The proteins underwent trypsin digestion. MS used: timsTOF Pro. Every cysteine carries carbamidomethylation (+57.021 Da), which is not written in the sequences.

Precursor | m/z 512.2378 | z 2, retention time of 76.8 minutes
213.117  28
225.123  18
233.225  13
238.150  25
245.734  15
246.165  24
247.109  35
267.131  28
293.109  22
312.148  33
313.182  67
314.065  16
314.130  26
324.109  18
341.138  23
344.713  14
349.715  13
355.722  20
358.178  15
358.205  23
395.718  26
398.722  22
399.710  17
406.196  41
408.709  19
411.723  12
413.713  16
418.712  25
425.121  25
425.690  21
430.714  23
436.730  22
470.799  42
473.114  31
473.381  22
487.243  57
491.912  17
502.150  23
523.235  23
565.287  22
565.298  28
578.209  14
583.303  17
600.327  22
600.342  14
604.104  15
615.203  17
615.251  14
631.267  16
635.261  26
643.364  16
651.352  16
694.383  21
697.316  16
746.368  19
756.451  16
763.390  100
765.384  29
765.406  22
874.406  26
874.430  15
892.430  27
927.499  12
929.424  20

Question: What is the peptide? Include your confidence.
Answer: MEYLENPK
Probability: 0.99
Other contenders: -

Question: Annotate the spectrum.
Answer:
- 358.205: y3
- 487.243: y4
- 583.303: y5-NH3
- 600.327: y5
- 746.368: y6-NH3
- 763.390: y6
- 874.430: y7-H2O
- 892.430: y7

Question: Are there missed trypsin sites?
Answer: Missed cleavages: none.

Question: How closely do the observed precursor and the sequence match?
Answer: Expected m/z 512.2444; deviation -12.9 ppm.

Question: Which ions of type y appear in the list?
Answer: y3, y4, y5, y6 and y7.

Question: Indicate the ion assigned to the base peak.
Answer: At m/z 763.390: y6, corresponding to the last 6 residues (YLENPK), charge 1+.